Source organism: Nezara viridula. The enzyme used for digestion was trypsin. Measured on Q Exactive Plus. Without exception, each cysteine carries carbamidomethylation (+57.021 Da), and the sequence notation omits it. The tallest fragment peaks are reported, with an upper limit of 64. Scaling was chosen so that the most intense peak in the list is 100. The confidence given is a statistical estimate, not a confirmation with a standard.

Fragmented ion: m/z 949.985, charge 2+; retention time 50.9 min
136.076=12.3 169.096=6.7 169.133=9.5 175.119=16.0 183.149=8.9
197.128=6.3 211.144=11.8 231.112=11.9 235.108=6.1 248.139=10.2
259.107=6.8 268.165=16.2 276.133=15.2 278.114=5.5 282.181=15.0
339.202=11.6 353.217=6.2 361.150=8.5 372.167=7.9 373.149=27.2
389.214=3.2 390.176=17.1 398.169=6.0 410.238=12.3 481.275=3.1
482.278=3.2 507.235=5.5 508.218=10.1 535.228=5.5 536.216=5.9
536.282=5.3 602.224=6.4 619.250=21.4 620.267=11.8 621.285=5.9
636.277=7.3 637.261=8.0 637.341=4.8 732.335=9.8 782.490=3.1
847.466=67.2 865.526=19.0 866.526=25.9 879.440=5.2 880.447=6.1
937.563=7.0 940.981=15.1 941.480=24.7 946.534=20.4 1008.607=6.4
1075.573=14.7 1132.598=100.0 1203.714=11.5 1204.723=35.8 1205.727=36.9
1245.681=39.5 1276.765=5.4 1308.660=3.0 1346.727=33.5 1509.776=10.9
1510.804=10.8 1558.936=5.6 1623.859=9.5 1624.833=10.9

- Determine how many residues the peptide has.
  It has 16 residues.

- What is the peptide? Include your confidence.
  QFNYTIGEVPITFVDR - almost certain

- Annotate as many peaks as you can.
  1132.598: y10; 847.466: y7; 1245.681: y11; 1346.727: y12; 373.149: b3-17; 941.480: parent-17^2+; 946.534: y8; 390.176: b3; 175.119: y1; 276.133: b2; 940.981: parent-18^2+; 1075.573: y9; 136.076: immonium Y; 211.144: int(PI); 1509.776: y13; 248.139: a2; 169.133: int(VP-28); 183.149: int(PI-28); 637.261: b5-17; 372.167: b3-18; 636.277: b5-18; 259.107: b2-17; 197.128: int(VP); 536.216: b4-17; 535.228: b4-18; 278.114: int(NY); 536.282: y4; 389.214: y3

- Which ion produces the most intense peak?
  m/z: 1132.598 | Ion: y10 | Description: the last 10 residues (GEVPITFVDR), charge 1+

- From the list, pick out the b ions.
  b2 and b3.

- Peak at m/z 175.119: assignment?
  m/z 175.119 is y1: the last residue (R), charge 1+.